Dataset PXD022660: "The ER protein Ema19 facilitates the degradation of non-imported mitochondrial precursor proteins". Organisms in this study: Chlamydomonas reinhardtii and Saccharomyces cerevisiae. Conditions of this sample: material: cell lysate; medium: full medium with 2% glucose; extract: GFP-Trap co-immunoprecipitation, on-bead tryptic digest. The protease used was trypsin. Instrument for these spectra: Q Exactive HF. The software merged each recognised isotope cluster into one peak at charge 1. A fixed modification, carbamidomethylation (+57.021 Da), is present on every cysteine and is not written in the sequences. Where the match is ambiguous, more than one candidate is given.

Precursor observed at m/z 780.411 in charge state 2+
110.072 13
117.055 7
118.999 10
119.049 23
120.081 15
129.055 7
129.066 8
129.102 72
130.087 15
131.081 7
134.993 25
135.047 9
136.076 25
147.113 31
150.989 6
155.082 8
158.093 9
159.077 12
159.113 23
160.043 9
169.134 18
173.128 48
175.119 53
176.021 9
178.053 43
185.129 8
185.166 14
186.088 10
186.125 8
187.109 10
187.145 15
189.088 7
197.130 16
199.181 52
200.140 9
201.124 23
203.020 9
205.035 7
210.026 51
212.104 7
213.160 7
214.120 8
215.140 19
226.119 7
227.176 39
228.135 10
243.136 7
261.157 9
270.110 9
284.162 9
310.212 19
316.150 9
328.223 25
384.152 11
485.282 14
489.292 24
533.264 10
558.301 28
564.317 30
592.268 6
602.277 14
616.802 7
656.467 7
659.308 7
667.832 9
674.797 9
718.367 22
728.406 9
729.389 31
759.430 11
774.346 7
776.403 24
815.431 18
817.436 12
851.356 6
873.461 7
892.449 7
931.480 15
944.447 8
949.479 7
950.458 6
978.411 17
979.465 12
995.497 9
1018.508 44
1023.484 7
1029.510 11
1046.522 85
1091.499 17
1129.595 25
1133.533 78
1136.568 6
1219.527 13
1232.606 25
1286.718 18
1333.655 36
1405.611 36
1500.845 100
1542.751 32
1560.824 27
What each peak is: 175.119 [y1 +R]; 489.292 [y3 +WK]; 718.367 [y5 +ND]; 817.436 [y6 +V]; 931.480 [y7 +N]; 1018.508 [y8 +S]; 1133.533 [y9 +D]; 1232.606 [y10 +V]; 616.802 [y10^2]; 1333.655 [y11 +T]; 227.176 [b2 +IL]; 328.223 [b3 +T]; 158.093 [y1-NH3]; 310.212 [b3-H2O]; 199.181 [a2]; 316.150 [int. TVD]
Peptide matches: {"ILTVDSNVNDWKR": "99%"}
PTMs: none; Formula: C68H110N20O22; Calculated mass: 1558.8104 Da; Matched intensity: 25%; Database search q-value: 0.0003; Source protein: [NU+] prion formation protein 1 (NEW1, Q08972); Residues: 514-526; Observed mass: 1558.807 Da; Order not fixed by the main ion series: N9-D10, W11-K12